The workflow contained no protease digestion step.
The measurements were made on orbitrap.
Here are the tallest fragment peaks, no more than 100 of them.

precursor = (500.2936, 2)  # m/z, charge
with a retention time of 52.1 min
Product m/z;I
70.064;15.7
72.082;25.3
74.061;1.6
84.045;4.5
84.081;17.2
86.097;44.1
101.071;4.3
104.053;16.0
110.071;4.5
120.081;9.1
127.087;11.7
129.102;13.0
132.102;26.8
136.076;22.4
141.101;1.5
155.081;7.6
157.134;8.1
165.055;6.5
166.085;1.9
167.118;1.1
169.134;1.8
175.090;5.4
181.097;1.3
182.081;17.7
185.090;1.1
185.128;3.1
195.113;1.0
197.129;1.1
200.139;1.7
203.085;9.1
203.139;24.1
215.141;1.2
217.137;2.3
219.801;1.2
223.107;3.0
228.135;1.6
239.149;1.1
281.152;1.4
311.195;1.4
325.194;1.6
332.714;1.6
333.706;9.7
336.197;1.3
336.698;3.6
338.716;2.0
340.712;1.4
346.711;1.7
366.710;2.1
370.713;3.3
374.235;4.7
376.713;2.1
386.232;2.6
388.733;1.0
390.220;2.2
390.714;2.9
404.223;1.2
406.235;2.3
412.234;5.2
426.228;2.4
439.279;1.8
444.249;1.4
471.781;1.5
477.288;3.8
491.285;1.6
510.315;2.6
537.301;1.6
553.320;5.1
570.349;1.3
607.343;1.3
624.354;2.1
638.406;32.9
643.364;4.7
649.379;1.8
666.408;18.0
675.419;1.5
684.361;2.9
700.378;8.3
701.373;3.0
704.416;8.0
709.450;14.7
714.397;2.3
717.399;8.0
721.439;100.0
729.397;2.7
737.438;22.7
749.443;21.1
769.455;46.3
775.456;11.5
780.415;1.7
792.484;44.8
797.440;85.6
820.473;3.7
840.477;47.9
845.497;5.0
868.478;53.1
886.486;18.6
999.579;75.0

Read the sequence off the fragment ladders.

Since the precursor at m/z 500.2936 has charge 2+, its neutral mass is 998.573 Da.

y-ion ladder, read starting at the C-terminus, from H2O plus a proton (19.018):
y1 132.102: +113.084 = L/I
y2 203.139: +71.037 = A
y(n) 717.399: +514.260 = a gap (residues unknown)
y(n) 845.497: +128.098 = K
Taking the last y ion from MH+ leaves 154.08 = maybe G + P; order not shown

We read the b series from the N-terminus, starting from a proton (1.007):
b2 155.081: +154.074 = maybe G + P; order not shown
b4 439.279: +284.198 = maybe K + R; order not shown
b5 553.320: +114.041 = N
b6 666.408: +113.088 = L/I
b7 797.440: +131.032 = M
b8 868.478: +71.038 = A
From: last b ion; to: whole peptide (MH+ - H2O); difference: 113.09 = L/I

Joining the ladders at b 439.279 and y 717.399: 156.09 = R

That gives <154.074>KRNLMAL; these steps do not settle the rest. Leu and Ile weigh the same, so both are written L.

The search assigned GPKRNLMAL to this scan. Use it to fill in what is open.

The gap of 154.074 is GP, calculated 154.074.
Peptide mass: 998.570 Da (calculated).

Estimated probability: 0.99
Peaks accounted for: 132.102: y1; 203.139: y2; 717.399: y6; 845.497: y7; 471.781: y8(2+); 155.081: b2; 439.279: b4; 553.320: b5; 666.408: b6; 333.706: b6(2+); 797.440: b7; 868.478: b8; 185.128: y2-H2O; 700.378: y6-NH3; 649.379: b6-NH3; 325.194: b6-NH3(2+); 780.415: b7-NH3; 390.220: b7-H2O(2+); 390.714: b7-NH3(2+); 426.228: b8-NH3(2+); 127.087: a2; 638.406: a6; 491.285: precursor-H2O(2+); 999.579: precursor; 70.064: immonium P; 84.081: immonium K-NH3; 86.097: immonium L/I; 104.053: immonium M